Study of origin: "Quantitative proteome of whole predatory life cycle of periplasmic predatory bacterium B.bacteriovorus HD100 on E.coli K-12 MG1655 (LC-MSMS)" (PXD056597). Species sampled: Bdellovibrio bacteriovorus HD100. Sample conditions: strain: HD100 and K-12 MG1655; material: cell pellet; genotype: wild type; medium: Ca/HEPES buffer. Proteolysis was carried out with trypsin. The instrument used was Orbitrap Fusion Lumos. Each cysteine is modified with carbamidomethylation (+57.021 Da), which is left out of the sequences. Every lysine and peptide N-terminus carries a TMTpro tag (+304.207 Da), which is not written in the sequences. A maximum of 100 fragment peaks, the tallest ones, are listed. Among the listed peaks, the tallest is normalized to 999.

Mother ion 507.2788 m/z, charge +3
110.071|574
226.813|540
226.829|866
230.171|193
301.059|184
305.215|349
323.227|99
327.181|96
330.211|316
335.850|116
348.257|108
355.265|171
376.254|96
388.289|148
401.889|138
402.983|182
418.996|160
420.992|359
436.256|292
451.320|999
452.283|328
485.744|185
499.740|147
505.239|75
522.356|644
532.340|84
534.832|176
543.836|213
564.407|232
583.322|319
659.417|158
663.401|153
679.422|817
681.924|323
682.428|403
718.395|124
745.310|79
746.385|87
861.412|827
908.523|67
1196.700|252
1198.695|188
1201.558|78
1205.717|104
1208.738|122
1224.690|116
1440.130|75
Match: FMYDHAK
Certainty: 0.99
Precursor mass error: -0.3 ppm; Matched intensity: 39%; From protein: Lipoprotein (Bd3070, Q6MIS8); Taxon: Bdellovibrio bacteriovorus; Neutral mass: 1518.815 Da; Stretches of unproven order: none
Marked peaks: y1 at 451.320, b4 at 861.412, y2 at 522.356, imm H at 110.071, intact tag at 305.215, b1 at 452.283, b2 at 583.322, y3++ at 330.211, y3 at 659.417, b5++ at 499.740, a3 at 718.395, b3 at 746.385